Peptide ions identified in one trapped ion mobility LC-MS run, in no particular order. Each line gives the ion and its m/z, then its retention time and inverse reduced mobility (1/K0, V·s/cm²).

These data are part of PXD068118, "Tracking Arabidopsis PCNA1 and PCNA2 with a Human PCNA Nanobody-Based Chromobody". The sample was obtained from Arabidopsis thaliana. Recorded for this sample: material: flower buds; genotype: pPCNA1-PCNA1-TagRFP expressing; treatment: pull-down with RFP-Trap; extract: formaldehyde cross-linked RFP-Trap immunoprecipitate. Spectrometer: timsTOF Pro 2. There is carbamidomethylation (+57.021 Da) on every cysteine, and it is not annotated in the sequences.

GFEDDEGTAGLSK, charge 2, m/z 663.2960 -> 1/K0 0.916, RT 20.0 min
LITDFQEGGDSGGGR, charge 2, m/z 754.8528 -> 1/K0 0.973, RT 27.1 min
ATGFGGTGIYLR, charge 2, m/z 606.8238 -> 1/K0 0.930, RT 44.6 min
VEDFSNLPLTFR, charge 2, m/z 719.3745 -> 1/K0 0.983, RT 64.7 min
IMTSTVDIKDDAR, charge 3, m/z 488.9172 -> 1/K0 0.803, RT 22.7 min
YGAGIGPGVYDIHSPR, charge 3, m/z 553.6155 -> 1/K0 0.826, RT 35.7 min
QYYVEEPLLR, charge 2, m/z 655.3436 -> 1/K0 0.947, RT 46.0 min
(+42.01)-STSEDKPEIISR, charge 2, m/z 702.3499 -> 1/K0 0.980, RT 20.7 min
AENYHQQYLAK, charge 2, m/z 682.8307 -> 1/K0 0.958, RT 13.5 min
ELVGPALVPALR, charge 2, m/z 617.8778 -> 1/K0 0.905, RT 63.6 min
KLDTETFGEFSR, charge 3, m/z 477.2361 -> 1/K0 0.779, RT 34.2 min
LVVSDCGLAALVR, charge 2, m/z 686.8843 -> 1/K0 0.965, RT 62.5 min
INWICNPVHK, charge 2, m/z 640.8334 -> 1/K0 0.926, RT 35.5 min
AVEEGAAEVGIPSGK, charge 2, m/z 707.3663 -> 1/K0 0.951, RT 25.5 min
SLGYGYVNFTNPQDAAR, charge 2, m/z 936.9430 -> 1/K0 1.106, RT 49.7 min
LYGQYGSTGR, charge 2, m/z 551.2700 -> 1/K0 0.853, RT 14.7 min
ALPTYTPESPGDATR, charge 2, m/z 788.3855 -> 1/K0 1.021, RT 27.8 min
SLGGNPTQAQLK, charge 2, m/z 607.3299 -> 1/K0 0.908, RT 18.2 min
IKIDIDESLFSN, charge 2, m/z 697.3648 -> 1/K0 0.955, RT 64.4 min
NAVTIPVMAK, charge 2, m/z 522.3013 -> 1/K0 0.827, RT 39.3 min
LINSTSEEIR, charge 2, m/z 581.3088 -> 1/K0 0.880, RT 18.6 min
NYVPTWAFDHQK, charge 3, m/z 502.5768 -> 1/K0 0.802, RT 41.0 min
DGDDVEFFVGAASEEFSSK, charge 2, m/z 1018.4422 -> 1/K0 1.163, RT 70.5 min
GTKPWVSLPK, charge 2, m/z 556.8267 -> 1/K0 0.880, RT 33.2 min
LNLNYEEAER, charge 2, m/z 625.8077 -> 1/K0 0.912, RT 27.1 min
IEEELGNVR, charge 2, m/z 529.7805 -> 1/K0 0.839, RT 20.5 min
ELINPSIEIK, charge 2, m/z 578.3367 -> 1/K0 0.913, RT 47.1 min
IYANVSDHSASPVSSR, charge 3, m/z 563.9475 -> 1/K0 0.795, RT 17.0 min
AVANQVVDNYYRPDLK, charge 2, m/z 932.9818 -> 1/K0 1.139, RT 35.6 min
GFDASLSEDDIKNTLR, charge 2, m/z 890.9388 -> 1/K0 1.170, RT 45.6 min